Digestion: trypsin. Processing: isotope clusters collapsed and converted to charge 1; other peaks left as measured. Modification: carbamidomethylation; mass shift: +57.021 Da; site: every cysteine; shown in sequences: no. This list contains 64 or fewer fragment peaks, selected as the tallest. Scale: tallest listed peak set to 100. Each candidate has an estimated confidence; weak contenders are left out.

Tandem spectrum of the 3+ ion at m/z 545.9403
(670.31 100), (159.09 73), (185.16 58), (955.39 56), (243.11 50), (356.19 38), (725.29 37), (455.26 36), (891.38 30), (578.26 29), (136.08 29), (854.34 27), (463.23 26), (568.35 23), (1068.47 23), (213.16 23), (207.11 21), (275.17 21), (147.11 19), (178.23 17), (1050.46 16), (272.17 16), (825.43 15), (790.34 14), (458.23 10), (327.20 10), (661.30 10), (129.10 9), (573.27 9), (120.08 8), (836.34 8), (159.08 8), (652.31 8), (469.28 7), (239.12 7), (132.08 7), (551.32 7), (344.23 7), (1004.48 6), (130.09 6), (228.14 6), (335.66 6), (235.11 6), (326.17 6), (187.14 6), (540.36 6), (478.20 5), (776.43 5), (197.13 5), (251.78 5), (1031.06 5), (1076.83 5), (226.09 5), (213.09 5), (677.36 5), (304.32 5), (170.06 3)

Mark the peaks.
147.11: y1 +K; 275.17: y3 +GA; 463.23: y5 +GM; 578.26: y6 +D; 725.29: y7 +M(+15.99); 854.34: y8 +E; 955.39: y9 +T; 478.20: y9^2; 1068.47: y10 +L; 213.16: b2 +VI; 327.20: b3 +N; 455.26: b4 +Q; 568.35: b5 +I; 129.10: y1-H2O; 130.09: y1-NH3; 661.30: y7-CH4SO; 790.34: y8-CH4SO; 891.38: y9-CH4SO; 1004.48: y10-CH4SO; 1050.46: y10-H2O; 551.32: b5-NH3; 185.16: a2; 228.14: int(IN); 243.11: int(NQ); 356.19: int(INQ); 469.28: int(INQI)

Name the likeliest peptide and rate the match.
VINQILTEM(+15.99)DGMGAK [99%]

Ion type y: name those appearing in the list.
y1, y3, y5, y6, y7, y8, y9 and y10.

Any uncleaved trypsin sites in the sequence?
None were missed.

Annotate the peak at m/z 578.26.
Ion y6 is the peak at m/z 578.26: the last 6 residues (DGMGAK), charge 1+.